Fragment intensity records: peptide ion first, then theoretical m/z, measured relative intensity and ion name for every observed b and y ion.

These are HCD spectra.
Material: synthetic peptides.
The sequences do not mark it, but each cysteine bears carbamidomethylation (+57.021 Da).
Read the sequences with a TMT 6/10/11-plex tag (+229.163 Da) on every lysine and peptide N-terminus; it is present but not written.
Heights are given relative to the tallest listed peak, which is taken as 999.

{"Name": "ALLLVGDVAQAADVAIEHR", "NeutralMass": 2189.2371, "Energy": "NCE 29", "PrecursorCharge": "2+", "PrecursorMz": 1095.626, "peak_mz": [175.119, 301.207, 312.178, 414.291, 441.220, 527.375, 625.342, 640.460, 724.410, 739.528, 796.549, 910.474, 911.576, 981.511, 1010.645, 1081.682, 1109.570, 1180.607, 1209.740, 1279.675, 1394.702, 1451.724, 1466.842, 1550.792, 1636.947, 1663.876, 1776.960], "i": [380, 300, 470, 769, 180, 879, 180, 989, 569, 999, 200, 200, 539, 200, 250, 140, 150, 270, 160, 480, 130, 889, 200, 500, 130, 310, 180], "ann": ["y1", "b1", "y2", "b2", "y3", "b3", "y5", "b4", "y6", "b5", "b6", "y8", "b7", "y9", "b8", "b9", "y10", "y11", "b10", "y12", "y13", "y14", "b13", "y15", "b15", "y16", "y17"]}

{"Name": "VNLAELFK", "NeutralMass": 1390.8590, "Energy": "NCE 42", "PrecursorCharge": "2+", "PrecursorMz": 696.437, "peak_mz": [329.239, 376.276, 443.282, 523.344, 556.366, 627.403, 636.428, 756.445, 765.471, 836.508, 869.529, 949.592, 1016.598, 1063.635], "i": [859, 799, 999, 519, 460, 420, 340, 649, 190, 220, 230, 70, 60, 140], "ann": ["b1", "y1", "b2", "y2", "b3", "b4", "y3", "b5", "y4", "y5", "b6", "y6", "b7", "y7"]}

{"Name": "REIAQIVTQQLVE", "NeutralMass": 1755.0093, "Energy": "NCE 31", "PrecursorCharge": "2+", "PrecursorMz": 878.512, "peak_mz": [148.060, 247.129, 386.271, 470.793, 488.271, 515.314, 520.327, 570.851, 628.398, 634.880, 698.909, 755.451, 804.985, 827.494, 940.578, 1039.646, 1140.694, 1268.752, 1396.811], "i": [20, 50, 10, 50, 20, 10, 90, 60, 20, 200, 999, 609, 240, 40, 60, 80, 30, 40, 20], "ann": ["y1", "y2", "b1", "b6++", "y4", "b2", "b7++", "b8++", "b3", "b9++", "b10++", "b11++", "b12++", "b5", "b6", "b7", "b8", "b9", "b10"]}

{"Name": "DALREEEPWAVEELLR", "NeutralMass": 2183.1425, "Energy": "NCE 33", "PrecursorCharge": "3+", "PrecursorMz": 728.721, "peak_mz": [175.119, 288.203, 343.213, 345.197, 401.287, 407.735, 416.234, 472.256, 508.282, 529.318, 530.330, 536.777, 556.809, 585.304, 659.372, 678.343, 713.862, 758.441, 763.396, 827.917, 828.423, 829.478, 892.439, 920.484, 948.981, 1005.523, 1072.547, 1112.610, 1241.652], "i": [490, 40, 130, 150, 190, 90, 50, 370, 10, 70, 180, 999, 140, 120, 110, 170, 380, 140, 210, 210, 210, 160, 360, 120, 110, 50, 30, 260, 40], "ann": ["y1", "y2", "b4++", "b1", "y3", "b5++", "b2", "b6++", "y8++", "b3", "y4", "b7++", "y9++", "b8++", "y5", "b9++", "b10++", "y6", "b11++", "b12++", "y13++", "y7", "b13++", "y15++", "b14++", "b15++", "b7", "y9", "y10"]}

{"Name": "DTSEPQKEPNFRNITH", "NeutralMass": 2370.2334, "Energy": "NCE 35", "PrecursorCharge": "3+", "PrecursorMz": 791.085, "peak_mz": [156.077, 257.124, 345.197, 446.245, 533.277, 622.848, 662.319, 687.369, 792.917, 855.468, 887.431, 998.517, 1014.029, 1108.589, 1127.559], "i": [999, 189, 324, 108, 122, 297, 540, 526, 108, 405, 95, 324, 149, 351, 54], "ann": ["y1", "y2", "b1", "b2", "b3", "b7++", "b4", "b8++", "b10++", "y12++", "b6", "y8", "y15++", "b15++", "y9"]}

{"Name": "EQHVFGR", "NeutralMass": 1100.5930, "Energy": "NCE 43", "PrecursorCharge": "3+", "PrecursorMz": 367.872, "peak_mz": [175.119, 232.140, 312.669, 359.213, 379.209, 478.277, 487.271, 615.336, 624.330], "i": [400, 160, 10, 999, 450, 190, 490, 20, 20], "ann": ["y1", "y2", "b3++", "b1", "y3", "y4", "b2", "y5", "b3"]}

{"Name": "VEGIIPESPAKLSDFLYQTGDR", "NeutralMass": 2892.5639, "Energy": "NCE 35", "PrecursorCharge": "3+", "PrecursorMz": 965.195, "peak_mz": [175.119, 329.239, 347.167, 448.215, 458.281, 515.303, 576.274, 628.387, 739.337, 741.471, 790.477, 836.449, 838.524, 847.019, 852.421, 871.967, 890.535, 920.494, 948.048, 964.010, 967.566, 999.489, 1021.582, 1028.531, 1054.598, 1077.057, 1114.516, 1133.599, 1159.656, 1190.141, 1201.548, 1218.652, 1222.688, 1223.685, 1283.174, 1314.632, 1360.233, 1671.890, 1742.927, 1839.980], "i": [470, 330, 50, 90, 360, 340, 70, 909, 110, 999, 220, 90, 20, 100, 90, 20, 60, 350, 430, 320, 170, 629, 130, 20, 110, 719, 100, 190, 90, 30, 230, 120, 30, 60, 120, 190, 130, 20, 20, 40], "ann": ["y1", "b1", "y3", "y4", "b2", "b3", "y5", "b4", "y6", "b5", "b11++", "y12++", "b6", "b12++", "y7", "y13++", "b13++", "y14++", "b14++", "y15++", "b7", "y8", "b15++", "y16++", "b8", "y17++", "y9", "y18++", "b17++", "y19++", "y10", "y20++", "b10", "b18++", "y21++", "y11", "b21++", "y12", "y13", "y14"]}

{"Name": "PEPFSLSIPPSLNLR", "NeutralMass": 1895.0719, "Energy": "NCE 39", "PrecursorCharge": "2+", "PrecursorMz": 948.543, "peak_mz": [175.119, 288.203, 402.246, 456.266, 515.330, 553.318, 672.388, 699.415, 700.387, 787.419, 796.468, 900.503, 909.552, 987.535, 996.584, 1100.619, 1109.668, 1196.700, 1440.821], "i": [529, 60, 70, 999, 50, 80, 130, 80, 170, 140, 669, 170, 130, 420, 120, 190, 80, 110, 310], "ann": ["y1", "y2", "y3", "b2", "y4", "b3", "y12++", "y6", "b4", "b5", "y7", "b6", "y8", "b7", "y9", "b8", "y10", "y11", "y13"]}

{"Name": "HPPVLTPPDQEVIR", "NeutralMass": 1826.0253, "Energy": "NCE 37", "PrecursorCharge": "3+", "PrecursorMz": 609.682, "peak_mz": [175.119, 184.118, 232.645, 281.171, 288.203, 330.705, 367.229, 428.730, 464.282, 477.256, 516.314, 644.373, 660.403, 759.400, 773.487, 856.452, 874.535, 953.505, 1054.553, 1167.637], "i": [140, 10, 160, 90, 40, 430, 999, 110, 180, 350, 40, 310, 130, 150, 60, 450, 20, 400, 60, 40], "ann": ["y1", "b1++", "b2++", "b3++", "y2", "b4++", "b1", "y7++", "b2", "y8++", "y4", "y5", "b4", "y6", "b5", "y7", "b6", "y8", "y9", "y10"]}

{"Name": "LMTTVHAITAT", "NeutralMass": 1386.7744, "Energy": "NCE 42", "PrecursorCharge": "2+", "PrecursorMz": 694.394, "peak_mz": [120.066, 343.254, 456.762, 474.295, 492.281, 575.342, 676.390, 775.459, 912.517], "i": [10, 90, 280, 110, 70, 180, 789, 999, 30], "ann": ["y1", "b1", "b6++", "b2", "b7++", "b3", "b4", "b5", "b6"]}

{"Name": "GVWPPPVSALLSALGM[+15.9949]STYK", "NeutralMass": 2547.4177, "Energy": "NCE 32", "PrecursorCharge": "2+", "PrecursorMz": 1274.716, "peak_mz": [287.192, 376.276, 386.260, 539.339, 572.339, 640.387, 669.392, 727.419, 874.454, 931.476, 940.524, 962.566, 989.050, 1044.560, 1049.598, 1082.090, 1115.597, 1120.635, 1202.629, 1233.719, 1315.713, 1346.803, 1428.797, 1433.835, 1499.834, 1586.866, 1617.957, 1880.040, 1977.093], "i": [60, 140, 450, 70, 999, 40, 130, 80, 20, 70, 60, 50, 290, 40, 30, 30, 40, 30, 60, 50, 10, 30, 10, 10, 10, 20, 10, 20, 20], "ann": ["b1", "y1", "b2", "y2", "b3", "y3", "b4", "y4", "y5", "y6", "y16++", "b7", "y17++", "y7", "b8", "y18++", "y8", "b9", "y9", "b10", "y10", "b11", "y11", "b12", "y12", "y13", "b14", "y16", "y17"]}

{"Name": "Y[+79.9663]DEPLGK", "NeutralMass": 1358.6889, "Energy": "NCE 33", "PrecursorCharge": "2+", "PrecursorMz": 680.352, "peak_mz": [376.276, 433.297, 473.200, 546.381, 588.227, 643.434, 717.269, 772.477, 814.322, 887.504, 927.406, 984.428], "i": [280, 380, 170, 50, 999, 929, 699, 549, 30, 130, 160, 90], "ann": ["y1", "y2", "b1", "y3", "b2", "y4", "b3", "y5", "b4", "y6", "b5", "b6"]}

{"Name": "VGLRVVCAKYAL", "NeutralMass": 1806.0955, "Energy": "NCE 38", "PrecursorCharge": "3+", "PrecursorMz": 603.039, "peak_mz": [132.102, 203.139, 328.226, 329.239, 366.202, 377.760, 386.260, 427.295, 477.768, 499.344, 507.310, 542.829, 654.887, 655.445, 711.429, 721.458, 723.460, 739.939, 794.497, 853.582, 954.528, 1053.596, 1084.650, 1152.665, 1421.850], "i": [626, 432, 999, 745, 104, 119, 403, 164, 45, 522, 149, 134, 60, 60, 283, 75, 388, 626, 567, 75, 581, 179, 134, 119, 45], "ann": ["y1", "y2", "b4++", "b1", "y3", "b5++", "b2", "b6++", "y6++", "b3", "b7++", "b8++", "y9++", "b4", "y10++", "b9++", "y4", "y11++", "y5", "b6", "y6", "y7", "b8", "y8", "y10"]}